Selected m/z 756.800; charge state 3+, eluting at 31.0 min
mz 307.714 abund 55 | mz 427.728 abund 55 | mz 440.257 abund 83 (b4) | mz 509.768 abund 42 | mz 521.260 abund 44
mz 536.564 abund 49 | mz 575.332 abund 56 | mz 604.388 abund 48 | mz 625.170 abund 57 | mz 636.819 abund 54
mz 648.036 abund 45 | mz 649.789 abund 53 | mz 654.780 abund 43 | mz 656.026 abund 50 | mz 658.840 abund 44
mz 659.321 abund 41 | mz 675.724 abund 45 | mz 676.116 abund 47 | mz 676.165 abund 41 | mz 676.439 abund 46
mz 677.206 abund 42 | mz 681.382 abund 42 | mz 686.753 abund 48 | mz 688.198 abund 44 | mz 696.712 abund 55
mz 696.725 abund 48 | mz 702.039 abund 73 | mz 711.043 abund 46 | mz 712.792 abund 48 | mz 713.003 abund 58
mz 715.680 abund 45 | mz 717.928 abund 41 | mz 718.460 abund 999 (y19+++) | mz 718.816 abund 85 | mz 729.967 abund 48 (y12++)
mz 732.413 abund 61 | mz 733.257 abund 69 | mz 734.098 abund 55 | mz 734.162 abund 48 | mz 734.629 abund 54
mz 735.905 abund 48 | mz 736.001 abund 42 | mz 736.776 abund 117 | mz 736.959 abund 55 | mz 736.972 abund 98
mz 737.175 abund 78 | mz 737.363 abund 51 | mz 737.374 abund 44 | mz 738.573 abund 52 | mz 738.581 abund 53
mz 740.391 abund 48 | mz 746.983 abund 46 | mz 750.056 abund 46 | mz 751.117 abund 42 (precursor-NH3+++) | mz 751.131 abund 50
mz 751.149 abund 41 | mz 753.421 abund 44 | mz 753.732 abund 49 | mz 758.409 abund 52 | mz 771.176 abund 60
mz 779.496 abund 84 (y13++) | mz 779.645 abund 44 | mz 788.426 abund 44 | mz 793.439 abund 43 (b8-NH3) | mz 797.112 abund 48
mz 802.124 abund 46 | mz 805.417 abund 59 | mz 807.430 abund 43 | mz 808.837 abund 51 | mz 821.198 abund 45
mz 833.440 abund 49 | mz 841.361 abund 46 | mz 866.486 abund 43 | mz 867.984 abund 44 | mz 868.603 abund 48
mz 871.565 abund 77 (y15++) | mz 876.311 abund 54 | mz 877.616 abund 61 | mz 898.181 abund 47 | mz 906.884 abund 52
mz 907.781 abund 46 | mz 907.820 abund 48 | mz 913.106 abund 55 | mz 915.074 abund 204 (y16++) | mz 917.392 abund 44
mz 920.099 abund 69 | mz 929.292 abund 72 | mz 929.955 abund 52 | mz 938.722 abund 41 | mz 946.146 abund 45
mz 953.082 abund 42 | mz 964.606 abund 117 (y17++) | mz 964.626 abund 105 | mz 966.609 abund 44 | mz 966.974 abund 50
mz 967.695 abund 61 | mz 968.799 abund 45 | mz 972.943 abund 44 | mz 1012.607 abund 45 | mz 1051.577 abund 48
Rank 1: DPKVSLAVLNPYIKRTVKVK
Confidence: high, 90%
Mods: none | Source protein: ATP synthase peripheral stalk subunit OSCP, mitochondrial (Atp5po, Q9DB20)

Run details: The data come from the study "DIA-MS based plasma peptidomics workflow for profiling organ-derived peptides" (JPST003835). Species of origin: Mus musculus. The sample: material: liver; extract: endogenous peptide extract. The spectra come from peptides that were not subjected to protease digestion. Note that the instrument was timsTOF HT.